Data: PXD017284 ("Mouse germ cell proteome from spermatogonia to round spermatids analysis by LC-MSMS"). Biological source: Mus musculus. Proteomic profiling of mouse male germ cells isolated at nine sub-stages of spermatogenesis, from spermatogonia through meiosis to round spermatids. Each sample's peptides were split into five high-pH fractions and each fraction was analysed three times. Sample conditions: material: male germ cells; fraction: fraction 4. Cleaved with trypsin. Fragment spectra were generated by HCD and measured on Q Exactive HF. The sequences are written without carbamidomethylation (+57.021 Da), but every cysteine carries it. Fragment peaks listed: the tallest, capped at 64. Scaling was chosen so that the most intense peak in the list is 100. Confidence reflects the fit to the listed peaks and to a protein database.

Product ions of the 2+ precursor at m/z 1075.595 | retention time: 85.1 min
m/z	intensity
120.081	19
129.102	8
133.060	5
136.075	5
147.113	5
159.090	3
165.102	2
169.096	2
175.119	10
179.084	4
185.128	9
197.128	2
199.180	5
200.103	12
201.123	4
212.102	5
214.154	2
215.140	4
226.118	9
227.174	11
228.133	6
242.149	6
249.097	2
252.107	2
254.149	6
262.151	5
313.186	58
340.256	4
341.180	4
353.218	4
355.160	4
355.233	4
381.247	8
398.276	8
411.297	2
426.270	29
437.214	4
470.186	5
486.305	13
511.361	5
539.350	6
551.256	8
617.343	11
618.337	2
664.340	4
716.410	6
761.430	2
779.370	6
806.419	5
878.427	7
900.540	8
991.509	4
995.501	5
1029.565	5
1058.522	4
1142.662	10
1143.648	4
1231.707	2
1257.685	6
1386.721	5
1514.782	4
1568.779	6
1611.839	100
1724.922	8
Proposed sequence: IAQLLPQEDLEALVMPTLR 99%
PTMs: none
Elemental formula: C96H164N24O29S
Intensity explained: 70%
Cleavages seen: 14 of 18
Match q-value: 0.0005
From protein: Serine/threonine-protein phosphatase 2A 65 kDa regulatory subunit A alpha isoform (Ppp2r1a, Q76MZ3)
Measured neutral mass: 2149.175 Da
Specificity: one end was not made by the enzyme
Fragment annotation: 1611.839 y14; 313.186 b3; 426.270 b4; 486.305 y4; 200.103 internal-AQ; 617.343 y5; 227.174 internal-LL; 175.119 y1; 1142.662 y10; 226.118 internal-PQ; 185.128 b2; 1724.922 y15; 900.540 y8; 398.276 a4; 242.149 internal-QL; 539.350 b5; 716.410 y6; 1257.685 y11; 470.186 internal-PQED; 1386.721 y12; 199.180 internal-LL-CO; 1029.565 y9; 511.361 a5; 806.419 y14++; 355.233 internal-QLL; 991.509 b9-NH3; 1514.782 y13; 215.140 internal-TL; 355.160 internal-PQE; 214.154 internal-QL-CO; 197.128 internal-TL-H2O